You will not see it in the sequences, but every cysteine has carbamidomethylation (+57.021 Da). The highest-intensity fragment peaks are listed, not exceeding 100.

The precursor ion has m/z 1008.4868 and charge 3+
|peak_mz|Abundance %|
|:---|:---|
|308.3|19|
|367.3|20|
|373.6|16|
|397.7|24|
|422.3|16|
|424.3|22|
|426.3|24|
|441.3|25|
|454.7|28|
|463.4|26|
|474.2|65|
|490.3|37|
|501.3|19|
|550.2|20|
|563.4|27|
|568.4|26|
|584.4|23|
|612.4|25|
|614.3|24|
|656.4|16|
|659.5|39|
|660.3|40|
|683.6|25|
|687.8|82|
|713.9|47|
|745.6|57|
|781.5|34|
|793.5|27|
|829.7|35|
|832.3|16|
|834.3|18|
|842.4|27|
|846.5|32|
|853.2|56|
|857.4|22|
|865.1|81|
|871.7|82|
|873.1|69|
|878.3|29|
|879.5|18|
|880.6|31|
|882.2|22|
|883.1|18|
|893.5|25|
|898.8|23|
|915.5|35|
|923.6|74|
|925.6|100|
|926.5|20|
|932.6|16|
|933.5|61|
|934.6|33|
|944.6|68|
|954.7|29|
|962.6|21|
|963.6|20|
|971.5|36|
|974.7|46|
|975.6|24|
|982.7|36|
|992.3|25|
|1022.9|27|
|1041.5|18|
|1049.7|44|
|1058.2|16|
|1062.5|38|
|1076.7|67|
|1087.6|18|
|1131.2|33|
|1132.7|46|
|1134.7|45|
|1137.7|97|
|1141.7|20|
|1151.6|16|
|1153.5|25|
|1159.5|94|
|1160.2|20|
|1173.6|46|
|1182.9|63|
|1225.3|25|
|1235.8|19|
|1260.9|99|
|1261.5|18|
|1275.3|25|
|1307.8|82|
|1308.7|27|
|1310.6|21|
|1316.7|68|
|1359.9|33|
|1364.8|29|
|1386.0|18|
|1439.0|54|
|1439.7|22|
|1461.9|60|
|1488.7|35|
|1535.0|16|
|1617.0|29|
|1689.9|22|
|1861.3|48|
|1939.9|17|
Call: RPGDVWTLPDQCHTVTCQPDGQTLLK as its M+1 isotope
ID confidence: likely
Alternative assignments: RPGDVWTLPDQCHTVTCQ[Deamidated]PDGQTLLK, unlikely
Either deamidation, or the instrument picked a heavier isotope.
Neutral mass: 3022.439 Da (M+1 peak)
Fragment matches for the leading candidate: y3 at 373.6, y4 at 474.2, y6 at 659.5, y8 at 871.7, y10 at 1159.5, y11 at 1260.9, y12 at 1359.9, y18++ at 1049.7, b4 at 426.3, b8 at 925.6, b8++ at 463.4, b10 at 1137.7, b14++ at 832.3, b15++ at 882.2, b16++ at 932.6, b18++ at 1076.7, b20++ at 1182.9, b22++ at 1275.3, b25++ at 1439.0, y10-H2O at 1141.7, b8 iso1 at 926.5

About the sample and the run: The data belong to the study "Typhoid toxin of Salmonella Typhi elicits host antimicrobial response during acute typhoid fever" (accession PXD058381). Sample: Homo sapiens. Sample conditions: material: blood plasma, immunodepleted of 14 abundant proteins. The enzyme used for digestion was trypsin. The mass spectrometer used was LTQ Orbitrap Elite, with CID as the fragmentation method. MS2 resolution: low (0.5 m/z tolerance).